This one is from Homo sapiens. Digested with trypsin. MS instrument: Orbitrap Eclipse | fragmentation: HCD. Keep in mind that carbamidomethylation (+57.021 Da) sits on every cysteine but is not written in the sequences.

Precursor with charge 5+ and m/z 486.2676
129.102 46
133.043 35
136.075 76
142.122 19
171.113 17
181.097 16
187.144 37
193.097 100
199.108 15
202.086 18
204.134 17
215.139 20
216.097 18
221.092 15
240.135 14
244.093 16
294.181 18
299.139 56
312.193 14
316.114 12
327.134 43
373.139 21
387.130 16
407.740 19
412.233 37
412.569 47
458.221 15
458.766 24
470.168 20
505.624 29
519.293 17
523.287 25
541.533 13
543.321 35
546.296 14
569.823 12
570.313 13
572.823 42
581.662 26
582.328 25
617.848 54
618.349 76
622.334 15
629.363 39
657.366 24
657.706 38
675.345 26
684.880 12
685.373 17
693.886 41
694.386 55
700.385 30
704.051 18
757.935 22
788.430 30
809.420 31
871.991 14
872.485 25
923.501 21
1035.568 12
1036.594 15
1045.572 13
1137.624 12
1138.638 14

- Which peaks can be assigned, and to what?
    546.296 y4
  675.345 y5 +E
  788.430 y6 +L
  458.766 y7^2 +K
  1045.572 y8 +E
  523.287 y8^2
  572.823 y9^2 +V
  629.363 y10^2 +L
  693.886 y11^2 +E
  757.935 y12^2 +K
  505.624 y12^3
  543.321 y13^3 +L
  871.991 y14^2 +D
  581.662 y14^3
  657.366 y16^3 +NL
  700.385 y17^3 +E
  215.139 b2 +LT
  458.221 b4 +NE
  684.880 y11-H2O^2
  685.373 y11-NH3^2
  187.144 a2
  657.706 y16^3 13C
  694.386 y11^2 13C
  872.485 y14^2 13C

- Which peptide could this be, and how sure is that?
  LTNENLDLKELVEKLEKNER
Probability correct: 99%

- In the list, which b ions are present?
  b2 and b4.

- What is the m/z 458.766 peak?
  m/z: 458.766 | Ion: y7^2 | Description: the last 7 residues (KLEKNER), charge 2+

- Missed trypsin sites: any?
  The count is 3, after K9, K14 and K17.

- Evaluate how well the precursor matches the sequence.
  Expected m/z 486.2676; deviation 0.0 ppm.